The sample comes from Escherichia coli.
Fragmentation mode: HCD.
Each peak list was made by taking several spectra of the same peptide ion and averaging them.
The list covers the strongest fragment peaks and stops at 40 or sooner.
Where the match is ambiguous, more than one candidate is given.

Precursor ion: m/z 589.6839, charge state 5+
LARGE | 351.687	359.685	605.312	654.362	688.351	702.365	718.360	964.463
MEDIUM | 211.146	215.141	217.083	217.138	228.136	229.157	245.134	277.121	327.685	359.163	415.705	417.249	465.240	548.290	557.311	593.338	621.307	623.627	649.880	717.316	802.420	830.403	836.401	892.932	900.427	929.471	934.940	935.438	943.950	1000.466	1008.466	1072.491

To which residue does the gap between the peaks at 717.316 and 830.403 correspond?
A residue mass of 113.084, that of leucine or isoleucine (L/I), matches the observed gap of 113.087.

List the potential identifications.
MRHYEIVFM(ox)VHPDQSEQVPGMIER (99%)

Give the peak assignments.
417.25 -> y3+ | 548.29 -> y4+ | 605.31 -> y5+ | 702.37 -> y6+ | 351.69 -> y6++ | 934.94 -> y16++ | 623.63 -> y16+++ | 717.32 -> b5+ | 359.16 -> b5++ | 830.40 -> b6+ | 415.71 -> b6++ | 929.47 -> b7+ | 465.24 -> b7++ | 836.40 -> b13++ | 900.43 -> b14++ | 943.95 -> b15++ | 1008.47 -> b16++ | 1072.49 -> b17++ | 935.44 -> b15-NH3++ | 802.42 -> a6+ | 217.08 -> int. SE | 217.14 -> int. MI-CO | 228.14 -> int. QV | 245.13 -> int. MI

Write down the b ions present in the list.
b5, b6, b7, b13, b14, b15, b16 and b17.

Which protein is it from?
Small ribosomal subunit protein bS6 (rpsF, P02358), residues 1 to 24.

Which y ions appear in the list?
y3, y4, y5, y6 and y16.

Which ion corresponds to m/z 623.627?
m/z 623.627 is labelled y16+++, which refers to the last 16 residues (MVHPDQSEQVPGMIER), charge 3+.